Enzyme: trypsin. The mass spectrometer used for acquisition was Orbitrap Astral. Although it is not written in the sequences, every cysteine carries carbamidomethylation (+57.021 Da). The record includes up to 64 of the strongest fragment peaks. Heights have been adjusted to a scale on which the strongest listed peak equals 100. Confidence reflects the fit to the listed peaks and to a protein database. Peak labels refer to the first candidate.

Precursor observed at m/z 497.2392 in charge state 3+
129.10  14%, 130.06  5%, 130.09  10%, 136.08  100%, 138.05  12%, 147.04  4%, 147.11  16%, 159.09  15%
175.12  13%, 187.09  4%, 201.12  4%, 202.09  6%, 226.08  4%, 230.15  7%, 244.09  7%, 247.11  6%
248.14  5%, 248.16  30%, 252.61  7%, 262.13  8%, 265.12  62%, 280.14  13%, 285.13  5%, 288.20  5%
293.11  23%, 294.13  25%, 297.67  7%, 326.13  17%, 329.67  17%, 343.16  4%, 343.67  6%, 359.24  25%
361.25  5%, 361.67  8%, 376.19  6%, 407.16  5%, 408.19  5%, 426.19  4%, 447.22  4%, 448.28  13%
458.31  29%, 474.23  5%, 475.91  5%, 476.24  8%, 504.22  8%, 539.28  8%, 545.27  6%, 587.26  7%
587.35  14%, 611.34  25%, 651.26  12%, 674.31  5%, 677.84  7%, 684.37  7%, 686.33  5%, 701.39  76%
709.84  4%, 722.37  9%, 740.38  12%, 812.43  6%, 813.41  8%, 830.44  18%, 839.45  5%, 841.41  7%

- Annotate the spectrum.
  147.11: y(1); 248.16: y(2); 361.25: y(3); 448.28: y(4); 611.34: y(5); 740.38: y(6); 839.45: y(7); 709.84: y(11)^2+; 504.22: b(4); 252.61: b(4)^2+; 651.26: b(5); 326.13: b(5)^2+; 129.10: y(1)-H2O; 130.09: y(1)-NH3; 230.15: y(2)-H2O; 722.37: y(6)-H2O; 677.84: y(11)-CH4SO^2+; 587.26: b(5)-CH4SO; 686.33: b(6)-CH4SO; 475.91: p-CH4SO^3+; 136.08: imm(Y); 476.24: p-CH4SO^3+ isotope

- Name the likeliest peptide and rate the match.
  AM(ox)REM(ox)VEYSLTK
Chance of being right: 0.99
Competing matches: none in contention
Likely also present: YENEVALR, 2+, precursor 497.25. Ions: 175.12: y(1); 288.20: y(2); 293.11: b(2); 359.24: y(3); 407.16: b(3); 458.31: y(4); 587.35: y(5); 701.39: y(6); 830.44: y(7)